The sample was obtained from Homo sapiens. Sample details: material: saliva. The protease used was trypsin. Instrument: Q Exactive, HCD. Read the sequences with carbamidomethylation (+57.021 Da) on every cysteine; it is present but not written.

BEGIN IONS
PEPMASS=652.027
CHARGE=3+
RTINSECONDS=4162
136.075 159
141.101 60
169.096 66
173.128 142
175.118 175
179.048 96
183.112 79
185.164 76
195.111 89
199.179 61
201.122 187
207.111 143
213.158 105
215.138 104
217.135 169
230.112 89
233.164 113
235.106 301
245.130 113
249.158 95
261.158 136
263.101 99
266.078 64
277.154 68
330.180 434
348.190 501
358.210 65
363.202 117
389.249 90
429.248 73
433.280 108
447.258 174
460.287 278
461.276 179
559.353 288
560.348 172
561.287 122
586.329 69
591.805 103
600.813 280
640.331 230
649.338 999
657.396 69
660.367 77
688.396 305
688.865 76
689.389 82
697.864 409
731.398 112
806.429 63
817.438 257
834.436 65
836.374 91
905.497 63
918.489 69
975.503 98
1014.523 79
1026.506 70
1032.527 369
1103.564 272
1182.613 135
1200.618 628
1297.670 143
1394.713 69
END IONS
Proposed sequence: ISFLVPPPAGGTEEVATIR
Estimated probability: 99%
Molecular formula: C89H144N22O27 | Calculated mass: 1953.0571 Da | Backbone bonds with an ion: 16 of 18 | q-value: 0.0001 | Species: Homo sapiens | Residues whose order the peaks leave open: I1-S2, T17-I18
Assignments:
* 175.12 = y1
* 389.25 = y3
* 460.29 = y4
* 559.35 = y5
* 688.40 = y6
* 817.44 = y7
* 918.49 = y8
* 975.50 = y9
* 1032.53 = y10
* 1103.56 = y11
* 1200.62 = y12
* 600.81 = y12(2+)
* 1297.67 = y13
* 649.34 = y13(2+)
* 1394.71 = y14
* 697.86 = y14(2+)
* 201.12 = b2
* 348.19 = b3
* 461.28 = b4
* 657.40 = b6
* 1014.52 = y10-H2O
* 1182.61 = y12-H2O
* 591.81 = y12-H2O(2+)
* 640.33 = y13-H2O(2+)
* 688.87 = y14-H2O(2+)
* 183.11 = b2-H2O
* 330.18 = b3-H2O
* 173.13 = a2
* 433.28 = a4
* 141.10 = internal-PA-CO
* 169.10 = internal-PA
* 185.16 = internal-LV-CO
* 195.11 = internal-PP
* 207.11 = internal-SF-CO
* 213.16 = internal-LV
* 215.14 = internal-TI
* 233.16 = internal-FL-CO
* 235.11 = internal-SF
* 261.16 = internal-FL
* 363.20 = internal-PPPA
* 447.26 = internal-SFLV